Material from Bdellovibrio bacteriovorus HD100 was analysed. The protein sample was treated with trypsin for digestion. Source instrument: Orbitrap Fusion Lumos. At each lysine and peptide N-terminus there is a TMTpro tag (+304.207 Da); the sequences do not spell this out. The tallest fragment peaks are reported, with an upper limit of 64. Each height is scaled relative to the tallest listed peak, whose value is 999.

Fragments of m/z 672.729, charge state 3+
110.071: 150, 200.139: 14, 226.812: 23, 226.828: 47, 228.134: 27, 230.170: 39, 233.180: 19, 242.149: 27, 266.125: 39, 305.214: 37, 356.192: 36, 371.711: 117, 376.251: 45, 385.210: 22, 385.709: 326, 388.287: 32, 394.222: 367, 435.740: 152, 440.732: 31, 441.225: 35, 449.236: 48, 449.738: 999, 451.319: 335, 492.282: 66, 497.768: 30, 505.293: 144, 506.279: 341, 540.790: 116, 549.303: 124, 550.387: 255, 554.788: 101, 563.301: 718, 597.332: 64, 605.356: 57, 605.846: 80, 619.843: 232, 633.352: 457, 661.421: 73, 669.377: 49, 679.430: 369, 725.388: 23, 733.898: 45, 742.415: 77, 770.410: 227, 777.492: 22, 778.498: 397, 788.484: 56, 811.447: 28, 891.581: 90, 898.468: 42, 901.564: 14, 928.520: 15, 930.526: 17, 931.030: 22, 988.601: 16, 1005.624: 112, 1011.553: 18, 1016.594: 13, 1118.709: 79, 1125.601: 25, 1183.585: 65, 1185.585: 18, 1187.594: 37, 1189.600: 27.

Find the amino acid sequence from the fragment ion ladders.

Precursor record: m/z 672.729 | charge 3+ | neutral mass 2015.165 Da.

y ladder, read from the C-terminal end, beginning with water plus a proton (19.018):
y1 451.319: +432.301 = K(+304.21)
y2 550.387: +99.068 = V
y3 679.430: +129.043 = E
y4 778.498: +99.068 = V
y5 891.581: +113.083 = L/I
y6 1005.624: +114.043 = N
y7 1118.709: +113.085 = L/I
MH+ - last y ion: 897.46 = a stretch that the mass alone does not identify

Beginning at a proton (1.007), read the b ions from the N-terminus:
b1 376.251: +375.244 = A with the terminal +304.21
b2 505.293: +129.042 = E
b3 633.352: +128.059 = Q
b4 770.410: +137.058 = H
b5 898.468: +128.058 = Q
b6 1011.553: +113.085 = L/I
b7 1125.601: +114.048 = N

Record: peptide AEQHQLNIVEVK, matched; mass 2015.166 Da, calculated. Note that the steps do not separate L from I.

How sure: almost certain, 99%
Peak annotations:
  451.319 y1 +K
  550.387 y2 +V
  679.430 y3 +E
  778.498 y4 +V
  891.581 y5 +I
  1005.624 y6 +N
  1118.709 y7 +L
  376.251 b1 +A
  505.293 b2 +E
  633.352 b3 +Q
  770.410 b4 +H
  385.709 b4++
  898.468 b5 +Q
  449.738 b5++
  1011.553 b6 +L
  506.279 b6++
  1125.601 b7 +N
  563.301 b7++
  619.843 b8++ +I
  669.377 b9++ +V
  733.898 b10++ +E
  661.421 y3-H2O
  988.601 y6-NH3
  440.732 b5-H2O++
  441.225 b5-NH3++
  497.768 b6-NH3++
  554.788 b7-NH3++
  725.388 b10-NH3++
  605.356 a3
  742.415 a4
  200.139 int. LN-CO
  228.134 int. LN
  242.149 int. QL
  266.125 int. QH
  356.192 int. QLN
  110.071 Imm-H
  305.214 intact tag